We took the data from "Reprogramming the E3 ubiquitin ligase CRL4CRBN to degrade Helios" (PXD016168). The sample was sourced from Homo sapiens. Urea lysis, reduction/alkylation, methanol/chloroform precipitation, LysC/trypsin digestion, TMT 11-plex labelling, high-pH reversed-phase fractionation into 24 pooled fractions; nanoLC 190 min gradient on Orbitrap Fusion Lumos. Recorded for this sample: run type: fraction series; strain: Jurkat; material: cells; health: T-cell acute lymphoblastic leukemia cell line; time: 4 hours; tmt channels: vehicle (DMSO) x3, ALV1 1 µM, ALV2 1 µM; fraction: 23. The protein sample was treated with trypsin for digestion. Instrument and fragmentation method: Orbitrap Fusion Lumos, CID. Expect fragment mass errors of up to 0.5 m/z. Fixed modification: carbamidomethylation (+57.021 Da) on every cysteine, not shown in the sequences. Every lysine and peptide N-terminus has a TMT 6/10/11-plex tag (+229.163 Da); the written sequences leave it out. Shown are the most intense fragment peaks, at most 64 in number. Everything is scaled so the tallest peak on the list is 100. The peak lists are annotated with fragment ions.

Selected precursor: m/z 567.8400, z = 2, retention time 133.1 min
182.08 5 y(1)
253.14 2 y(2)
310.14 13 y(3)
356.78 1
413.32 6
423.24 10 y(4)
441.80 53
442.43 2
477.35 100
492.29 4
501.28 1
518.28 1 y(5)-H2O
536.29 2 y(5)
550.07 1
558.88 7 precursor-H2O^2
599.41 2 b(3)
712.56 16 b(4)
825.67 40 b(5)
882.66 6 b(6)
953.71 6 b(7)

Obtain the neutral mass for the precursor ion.
The calculation (m/z − 1.00728) × 2 returns 1133.665 Da.

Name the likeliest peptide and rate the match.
{"QQLLIGAY": 0.99}

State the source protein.
T-complex protein 1 subunit eta (CCT7, Q99832), residues 431 to 438.

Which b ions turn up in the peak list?
b3, b4, b5, b6 and b7.

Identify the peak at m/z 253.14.
You are looking at y(2) at m/z 253.14, which corresponds to the last 2 residues (AY), charge 1+.